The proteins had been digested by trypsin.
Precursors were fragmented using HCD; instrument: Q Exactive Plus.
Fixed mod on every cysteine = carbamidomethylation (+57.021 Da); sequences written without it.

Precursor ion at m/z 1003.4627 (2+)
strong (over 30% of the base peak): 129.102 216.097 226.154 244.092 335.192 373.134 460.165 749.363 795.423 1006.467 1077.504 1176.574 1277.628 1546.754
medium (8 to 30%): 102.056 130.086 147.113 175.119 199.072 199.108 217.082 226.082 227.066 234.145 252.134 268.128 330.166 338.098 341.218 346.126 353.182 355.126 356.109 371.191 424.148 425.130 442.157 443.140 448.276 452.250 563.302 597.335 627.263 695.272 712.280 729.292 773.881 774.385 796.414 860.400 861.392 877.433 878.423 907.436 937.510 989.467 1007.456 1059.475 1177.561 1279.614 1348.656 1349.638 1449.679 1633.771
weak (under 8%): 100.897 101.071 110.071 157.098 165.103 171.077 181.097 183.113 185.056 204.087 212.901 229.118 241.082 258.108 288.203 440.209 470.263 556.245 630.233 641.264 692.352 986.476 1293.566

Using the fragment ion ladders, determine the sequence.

The precursor ion (m/z 1003.4627, charge 2+) has a neutral mass of 2004.911 Da.

Stepping through the y ions from the C-terminus, beginning from water plus a proton (19.018):
y1 147.113: +128.095 = K
y2 234.145: +87.032 = S
y3 335.192: +101.047 = T
y4 448.276: +113.084 = L/I
y5 563.302: +115.026 = D
y6 692.352: +129.050 = E
y7 749.363: +57.011 = G
y8 877.433: +128.070 = Q
y9 1006.467: +129.034 = E
y10 1077.504: +71.037 = A
y11 1176.574: +99.070 = V
y12 1277.628: +101.054 = T
y13 1348.656: +71.028 = A
y15 1546.754: +198.098 = a gap, perhaps P + T
y16 1633.771: +87.017 = S
Difference between MH+ and the last y ion: 372.15 = tentatively W + W

b series, N-terminal residue first, counted from a proton (1.007):
b2 244.092: +243.085 = a gap, perhaps D + Q, or E + N, or G + W
b3 373.134: +129.042 = E
b4 460.165: +87.031 = S

Sequence with mass gaps: {243.085}ES{198.098}ATVAEQGEDLTSK. Mass does not tell L from I, so L stands for either.

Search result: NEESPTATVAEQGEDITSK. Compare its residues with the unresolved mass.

243.085 Da is NE, whose residues add up to 243.086.
198.098 Da is PT, whose residues add up to 198.100.
The peptide's calculated mass is 2004.912 Da.

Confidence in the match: 0.99
Ions assigned: imm(Q) 101.071; imm(E) 102.056; y1-H2O 129.102; y1-NH3 130.086; y1 147.113; int PT-H2O 181.097; int ES-H2O 199.072; int PT 199.108; a2 216.097; int ES 217.082; b2-H2O 226.082; b2-NH3 227.066; int DI 229.118; y2 234.145; b2 244.092; int EQ 258.108; int DIT 330.166; y3 335.192; int EES 346.126; b3-H2O 355.126; b3-NH3 356.109; int PTAT 371.191; b3 373.134; b4-H2O 442.157; b4-NH3 443.140; y4 448.276; b4 460.165; int PTATV 470.263; y5 563.302; y6 692.352; b7-NH3 712.280; y7 749.363; y15++ 773.881; y15++ isotope 774.385; y8-NH3 860.400; y8 877.433; y9 1006.467; y10 1077.504; y11 1176.574; y12 1277.628; y13 1348.656; y15 1546.754; y16 1633.771